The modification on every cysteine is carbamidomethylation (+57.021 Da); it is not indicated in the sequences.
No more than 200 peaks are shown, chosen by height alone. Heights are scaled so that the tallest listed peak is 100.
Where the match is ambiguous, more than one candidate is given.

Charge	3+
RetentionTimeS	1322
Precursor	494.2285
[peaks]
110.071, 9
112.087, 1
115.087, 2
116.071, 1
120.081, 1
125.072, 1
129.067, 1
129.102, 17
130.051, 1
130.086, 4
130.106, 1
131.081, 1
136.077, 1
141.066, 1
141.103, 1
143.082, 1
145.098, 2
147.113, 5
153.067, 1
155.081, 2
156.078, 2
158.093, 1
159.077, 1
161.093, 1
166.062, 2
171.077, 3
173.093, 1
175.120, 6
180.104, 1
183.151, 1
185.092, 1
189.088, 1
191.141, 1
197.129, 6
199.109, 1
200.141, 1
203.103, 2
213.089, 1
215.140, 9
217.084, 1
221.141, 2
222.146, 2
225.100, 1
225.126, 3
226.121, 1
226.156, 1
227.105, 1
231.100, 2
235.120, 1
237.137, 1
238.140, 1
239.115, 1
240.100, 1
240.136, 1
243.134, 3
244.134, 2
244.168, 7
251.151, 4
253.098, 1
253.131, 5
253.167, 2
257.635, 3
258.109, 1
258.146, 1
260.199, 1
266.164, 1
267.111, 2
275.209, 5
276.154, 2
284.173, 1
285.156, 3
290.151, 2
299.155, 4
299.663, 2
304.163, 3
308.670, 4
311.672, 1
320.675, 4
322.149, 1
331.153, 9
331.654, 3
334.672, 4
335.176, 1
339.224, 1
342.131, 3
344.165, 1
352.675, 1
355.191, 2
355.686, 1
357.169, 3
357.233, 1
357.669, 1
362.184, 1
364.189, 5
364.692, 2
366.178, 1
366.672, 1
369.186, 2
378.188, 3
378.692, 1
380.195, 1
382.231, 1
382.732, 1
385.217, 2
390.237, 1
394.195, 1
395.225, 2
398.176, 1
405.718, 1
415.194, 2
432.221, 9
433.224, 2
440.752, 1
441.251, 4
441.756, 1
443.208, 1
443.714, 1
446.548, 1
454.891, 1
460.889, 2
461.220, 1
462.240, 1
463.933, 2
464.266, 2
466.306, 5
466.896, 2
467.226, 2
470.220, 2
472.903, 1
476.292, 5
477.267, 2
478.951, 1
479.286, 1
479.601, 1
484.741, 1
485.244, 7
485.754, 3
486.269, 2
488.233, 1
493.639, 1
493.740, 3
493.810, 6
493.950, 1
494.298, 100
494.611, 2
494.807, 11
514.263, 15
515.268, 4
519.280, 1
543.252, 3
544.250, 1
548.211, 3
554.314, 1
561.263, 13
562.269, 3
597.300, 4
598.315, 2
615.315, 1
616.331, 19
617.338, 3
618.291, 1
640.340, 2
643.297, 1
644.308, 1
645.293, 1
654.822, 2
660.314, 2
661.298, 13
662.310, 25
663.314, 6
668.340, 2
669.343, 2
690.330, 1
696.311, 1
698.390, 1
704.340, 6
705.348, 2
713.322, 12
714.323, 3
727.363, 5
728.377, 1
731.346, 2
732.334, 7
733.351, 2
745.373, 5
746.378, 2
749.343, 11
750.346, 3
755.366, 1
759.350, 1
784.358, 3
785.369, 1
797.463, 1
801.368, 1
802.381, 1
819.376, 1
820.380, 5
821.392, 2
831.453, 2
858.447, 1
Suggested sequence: IRDEM(ox)ASTEQER
Probability: 99%
Modifications: oxidation on M5 | Formula: C57H97N19O25S | Theoretical neutral mass: 1479.6624 Da | Mass error: +0.9 ppm | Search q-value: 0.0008 | Observed mass: 1479.664 Da | Residues the ladder does not order: I1-D3
Ions assigned: 112.087 (immonium R-NH3); 158.093 (y1-NH3); 175.120 (y1); 253.167 (b2-NH3); 257.635 (b4 2+); 304.163 (y2); 322.149 (b5-H2O 2+); 331.153 (b5 2+); 331.654 (b5 2+ iso1); 366.672 (b6 2+); 385.217 (b3); 415.194 (y3-NH3); 432.221 (y3); 433.224 (y3 iso1); 486.269 (a4); 514.263 (b4); 515.268 (b4 iso1); 543.252 (y4-H2O); 544.250 (y4-H2O iso1); 548.211 (internal-RDEM(ox)); 561.263 (y4); 562.269 (y4 iso1); 597.300 (b5-CH4SO); 661.298 (b5); 662.310 (y5); 663.314 (y5 iso1); 668.340 (b6-CH4SO); 669.343 (b6-CH4SO iso1); 704.340 (a6); 705.348 (a6 iso1); 732.334 (b6); 749.343 (y6); 750.346 (y6 iso1); 755.366 (b7-CH4SO); 820.380 (y7)

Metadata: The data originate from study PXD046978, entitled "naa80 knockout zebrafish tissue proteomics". Sample: Danio rerio. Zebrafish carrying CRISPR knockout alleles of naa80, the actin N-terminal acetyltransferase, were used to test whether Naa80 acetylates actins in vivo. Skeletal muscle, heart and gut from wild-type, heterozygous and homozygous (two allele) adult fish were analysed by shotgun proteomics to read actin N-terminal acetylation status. The peptides result from digestion with trypsin. Precursors were fragmented using HCD; instrument: Orbitrap Exploris 480.